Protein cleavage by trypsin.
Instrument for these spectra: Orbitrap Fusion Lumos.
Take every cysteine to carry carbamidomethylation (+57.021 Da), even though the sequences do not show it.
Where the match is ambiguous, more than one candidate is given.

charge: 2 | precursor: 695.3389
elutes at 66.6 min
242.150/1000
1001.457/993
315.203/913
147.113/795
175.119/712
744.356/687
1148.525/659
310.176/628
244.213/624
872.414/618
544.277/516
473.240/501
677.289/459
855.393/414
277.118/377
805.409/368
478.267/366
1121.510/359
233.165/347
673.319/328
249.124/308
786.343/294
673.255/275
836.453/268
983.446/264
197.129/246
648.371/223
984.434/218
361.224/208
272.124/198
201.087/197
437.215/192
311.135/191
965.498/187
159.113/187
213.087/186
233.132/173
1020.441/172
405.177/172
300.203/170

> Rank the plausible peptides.
AGLFEQAEAYYK
Posterior probability: 0.99
Alternatives: none

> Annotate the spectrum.
147.113 is y1, 310.176 is y2, 473.240 is y3, 544.277 is y4, 673.319 is y5, 744.356 is y6, 872.414 is y7, 1001.457 is y8, 1148.525 is y9, 242.150 is b3, 855.393 is y7-NH3, 983.446 is y8-H2O, 984.434 is y8-NH3, 201.087 is internal AE, 249.124 is internal FE-CO, 272.124 is internal AEA, 277.118 is internal FE, 405.177 is internal FEQ

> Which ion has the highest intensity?
m/z 242.150: b3, the first 3 residues (AGL), charge 1+.